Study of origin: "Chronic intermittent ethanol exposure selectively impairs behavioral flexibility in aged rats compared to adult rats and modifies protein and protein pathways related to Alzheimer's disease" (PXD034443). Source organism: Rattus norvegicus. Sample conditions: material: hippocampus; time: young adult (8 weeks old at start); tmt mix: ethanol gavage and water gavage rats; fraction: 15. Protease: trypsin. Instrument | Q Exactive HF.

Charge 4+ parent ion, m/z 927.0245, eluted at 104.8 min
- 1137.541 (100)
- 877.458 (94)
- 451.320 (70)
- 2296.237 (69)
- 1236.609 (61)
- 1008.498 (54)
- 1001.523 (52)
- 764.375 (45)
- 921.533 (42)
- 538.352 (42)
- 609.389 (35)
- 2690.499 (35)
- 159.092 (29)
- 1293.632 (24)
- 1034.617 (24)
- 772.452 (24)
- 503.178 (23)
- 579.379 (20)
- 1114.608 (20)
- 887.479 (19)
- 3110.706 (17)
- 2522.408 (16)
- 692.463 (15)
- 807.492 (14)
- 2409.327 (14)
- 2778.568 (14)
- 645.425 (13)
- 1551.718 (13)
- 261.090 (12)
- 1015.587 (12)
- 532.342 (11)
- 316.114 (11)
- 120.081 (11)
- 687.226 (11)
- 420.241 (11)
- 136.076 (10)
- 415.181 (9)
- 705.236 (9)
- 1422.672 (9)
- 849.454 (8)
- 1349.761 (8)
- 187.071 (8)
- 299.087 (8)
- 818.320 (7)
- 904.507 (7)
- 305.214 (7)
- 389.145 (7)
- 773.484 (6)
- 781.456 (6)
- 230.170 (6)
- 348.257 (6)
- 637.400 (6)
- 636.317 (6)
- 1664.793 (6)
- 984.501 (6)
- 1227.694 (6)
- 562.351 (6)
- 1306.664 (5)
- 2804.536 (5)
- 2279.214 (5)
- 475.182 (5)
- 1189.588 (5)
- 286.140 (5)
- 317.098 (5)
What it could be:
* (tmtpro)-QVIQQNPALLPALLQQLGQENPQLLQQISR with a sodium ion in place of a proton (+21.982 Da) (unlocalised) | 40%
* other | 60%
Precursor neutral mass: 3704.069 Da
Labelled peaks:
305.21 intact tag
532.34 b_2
645.43 b_3
773.48 b_4
1015.59 b_6
2279.21 y_20-NH3
2296.24 y_20
2409.33 y_21
2522.41 y_22
2690.50 y_24
2804.54 y_25